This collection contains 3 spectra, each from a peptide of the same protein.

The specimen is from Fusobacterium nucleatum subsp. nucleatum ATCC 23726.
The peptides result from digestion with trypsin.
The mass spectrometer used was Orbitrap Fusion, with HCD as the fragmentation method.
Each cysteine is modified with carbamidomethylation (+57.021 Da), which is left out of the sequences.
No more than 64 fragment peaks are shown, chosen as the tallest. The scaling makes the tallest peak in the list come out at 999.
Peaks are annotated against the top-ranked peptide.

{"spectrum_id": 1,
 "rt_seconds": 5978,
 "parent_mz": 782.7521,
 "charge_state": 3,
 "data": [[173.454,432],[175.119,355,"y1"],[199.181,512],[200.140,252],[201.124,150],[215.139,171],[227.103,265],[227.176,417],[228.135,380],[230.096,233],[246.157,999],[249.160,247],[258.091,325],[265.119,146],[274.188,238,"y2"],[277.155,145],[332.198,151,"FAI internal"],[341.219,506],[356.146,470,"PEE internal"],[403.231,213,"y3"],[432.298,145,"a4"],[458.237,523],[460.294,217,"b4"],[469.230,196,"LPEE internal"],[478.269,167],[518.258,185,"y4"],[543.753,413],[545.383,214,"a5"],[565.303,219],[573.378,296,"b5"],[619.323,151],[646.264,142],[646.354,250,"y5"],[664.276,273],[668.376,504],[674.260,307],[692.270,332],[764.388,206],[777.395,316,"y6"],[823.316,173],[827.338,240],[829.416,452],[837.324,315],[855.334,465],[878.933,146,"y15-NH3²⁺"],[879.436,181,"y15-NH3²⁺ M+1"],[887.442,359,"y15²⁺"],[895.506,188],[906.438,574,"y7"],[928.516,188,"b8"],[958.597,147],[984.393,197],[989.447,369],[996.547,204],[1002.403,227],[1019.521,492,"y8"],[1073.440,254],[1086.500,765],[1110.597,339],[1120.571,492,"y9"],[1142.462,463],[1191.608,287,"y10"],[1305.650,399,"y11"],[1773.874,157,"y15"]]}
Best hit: KFAILPEELNATIEMKDEVR - very strong, 99%

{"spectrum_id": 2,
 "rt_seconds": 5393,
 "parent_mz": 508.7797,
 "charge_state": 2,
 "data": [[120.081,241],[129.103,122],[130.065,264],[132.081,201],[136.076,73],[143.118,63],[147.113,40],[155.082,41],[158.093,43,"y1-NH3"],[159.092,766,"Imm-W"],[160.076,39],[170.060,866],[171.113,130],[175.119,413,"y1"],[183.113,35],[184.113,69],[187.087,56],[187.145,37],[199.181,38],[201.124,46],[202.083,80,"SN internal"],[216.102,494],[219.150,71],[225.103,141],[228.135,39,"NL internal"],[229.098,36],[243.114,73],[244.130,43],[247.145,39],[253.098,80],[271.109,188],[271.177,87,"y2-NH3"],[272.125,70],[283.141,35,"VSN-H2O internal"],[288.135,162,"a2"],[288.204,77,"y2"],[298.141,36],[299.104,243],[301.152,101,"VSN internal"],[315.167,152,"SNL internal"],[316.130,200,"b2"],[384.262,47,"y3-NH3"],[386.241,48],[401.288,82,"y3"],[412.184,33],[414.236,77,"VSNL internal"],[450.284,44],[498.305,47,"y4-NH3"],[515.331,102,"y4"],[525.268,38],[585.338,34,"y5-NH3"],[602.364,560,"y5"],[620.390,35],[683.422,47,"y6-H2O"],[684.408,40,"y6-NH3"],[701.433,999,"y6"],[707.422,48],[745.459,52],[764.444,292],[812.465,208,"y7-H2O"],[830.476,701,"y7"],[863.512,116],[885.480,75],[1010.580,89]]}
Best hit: WEVSNLIR - very strong, 99%

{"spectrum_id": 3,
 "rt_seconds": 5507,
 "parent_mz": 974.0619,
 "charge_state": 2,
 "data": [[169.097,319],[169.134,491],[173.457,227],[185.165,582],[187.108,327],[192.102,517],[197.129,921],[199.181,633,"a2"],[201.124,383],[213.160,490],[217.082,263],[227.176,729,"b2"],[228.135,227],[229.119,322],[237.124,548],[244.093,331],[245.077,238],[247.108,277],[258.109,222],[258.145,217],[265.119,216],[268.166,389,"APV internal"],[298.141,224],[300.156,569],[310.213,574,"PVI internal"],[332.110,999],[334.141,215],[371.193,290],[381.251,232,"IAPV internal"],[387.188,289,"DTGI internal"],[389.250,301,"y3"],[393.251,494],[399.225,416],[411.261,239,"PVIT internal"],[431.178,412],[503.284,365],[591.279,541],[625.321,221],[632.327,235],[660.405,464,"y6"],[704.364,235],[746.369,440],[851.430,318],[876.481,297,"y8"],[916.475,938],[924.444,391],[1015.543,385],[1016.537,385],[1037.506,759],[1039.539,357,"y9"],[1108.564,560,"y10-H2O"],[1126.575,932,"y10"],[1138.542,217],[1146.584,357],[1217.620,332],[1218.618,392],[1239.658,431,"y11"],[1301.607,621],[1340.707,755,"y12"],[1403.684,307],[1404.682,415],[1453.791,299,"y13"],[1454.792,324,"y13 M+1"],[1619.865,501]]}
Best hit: IIAPVITISYTDTGINKK - very strong, 99%

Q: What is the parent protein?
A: Inner membrane protein CreD (HMPREF0397_1237, D5RDF2).

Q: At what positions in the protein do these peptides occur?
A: IIAPVITISYTDTGINKK (67-84), KFAILPEELNATIEMKDEVR (101-120), WEVSNLIR (268-275).

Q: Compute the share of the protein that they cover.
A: Sequence coverage: 46/472 residues, 10%.